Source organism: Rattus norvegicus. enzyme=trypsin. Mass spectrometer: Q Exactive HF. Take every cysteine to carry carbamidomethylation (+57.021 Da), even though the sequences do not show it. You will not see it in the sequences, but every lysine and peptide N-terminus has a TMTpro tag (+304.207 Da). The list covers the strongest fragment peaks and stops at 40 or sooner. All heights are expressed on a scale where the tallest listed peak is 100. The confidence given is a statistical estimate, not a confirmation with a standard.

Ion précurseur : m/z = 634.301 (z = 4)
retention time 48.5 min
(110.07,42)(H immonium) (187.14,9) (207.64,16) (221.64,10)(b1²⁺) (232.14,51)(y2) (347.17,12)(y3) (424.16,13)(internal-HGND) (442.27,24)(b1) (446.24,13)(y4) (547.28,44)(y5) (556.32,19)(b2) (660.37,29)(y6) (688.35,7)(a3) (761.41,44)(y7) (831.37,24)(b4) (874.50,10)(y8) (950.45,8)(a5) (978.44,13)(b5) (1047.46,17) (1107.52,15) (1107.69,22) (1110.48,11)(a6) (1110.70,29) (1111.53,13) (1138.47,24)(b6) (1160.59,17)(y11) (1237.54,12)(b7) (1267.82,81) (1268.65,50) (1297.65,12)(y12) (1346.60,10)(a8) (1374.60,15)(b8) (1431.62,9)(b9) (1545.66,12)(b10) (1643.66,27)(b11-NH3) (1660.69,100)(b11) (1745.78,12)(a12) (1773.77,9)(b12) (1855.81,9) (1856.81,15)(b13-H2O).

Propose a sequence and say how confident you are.
HNCDFCVHGNDITLTVDGR, 99%

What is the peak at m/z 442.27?
mz=442.27; ion=b1; description=the first residue (H), charge 1+